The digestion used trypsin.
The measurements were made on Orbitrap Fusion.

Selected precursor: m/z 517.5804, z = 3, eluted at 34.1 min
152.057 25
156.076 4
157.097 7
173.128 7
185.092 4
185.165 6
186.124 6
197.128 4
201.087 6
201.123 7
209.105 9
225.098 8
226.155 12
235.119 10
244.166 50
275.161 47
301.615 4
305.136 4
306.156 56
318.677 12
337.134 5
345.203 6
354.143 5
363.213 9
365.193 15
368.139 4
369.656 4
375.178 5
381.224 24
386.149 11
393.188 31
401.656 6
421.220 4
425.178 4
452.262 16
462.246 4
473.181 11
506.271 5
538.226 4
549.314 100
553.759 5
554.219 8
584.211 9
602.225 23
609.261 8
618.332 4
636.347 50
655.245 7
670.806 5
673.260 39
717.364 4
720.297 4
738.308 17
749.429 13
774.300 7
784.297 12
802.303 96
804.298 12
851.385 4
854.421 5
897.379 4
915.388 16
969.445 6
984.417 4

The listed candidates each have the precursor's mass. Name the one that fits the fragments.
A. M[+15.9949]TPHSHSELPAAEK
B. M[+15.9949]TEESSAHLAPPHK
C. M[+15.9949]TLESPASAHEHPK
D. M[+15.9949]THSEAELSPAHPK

Option: D; peptide: M[+15.9949]THSEAELSPAHPK.

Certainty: almost certain, 99%
Assignments:
173.128,internal-LS-CO
185.092,b_2-CH4SO
201.087,internal-EA
201.123,internal-LS
209.105,internal-AH
225.098,internal-HS
226.155,y_2-H2O
235.119,internal-HP
244.166,y_2
275.161,y_5²⁺
301.615,b_5²⁺
306.156,internal-PAH
318.677,y_6²⁺
337.134,b_6²⁺
354.143,internal-HSE
363.213,y_3-H2O
368.139,b_3-H2O
381.224,y_3
386.149,b_3
393.188,internal-SPAH
401.656,b_7²⁺
425.178,internal-HSEA
452.262,y_4
473.181,b_4
538.226,b_5-CH4SO
549.314,y_5
584.211,b_5-H2O
602.225,b_5
609.261,b_6-CH4SO
618.332,y_6-H2O
636.347,y_6
655.245,b_6-H2O
673.260,b_6
738.308,b_7-CH4SO
749.429,y_7
784.297,b_7-H2O
802.303,b_7
851.385,b_8-CH4SO
897.379,b_8-H2O
915.388,b_8
984.417,b_9-H2O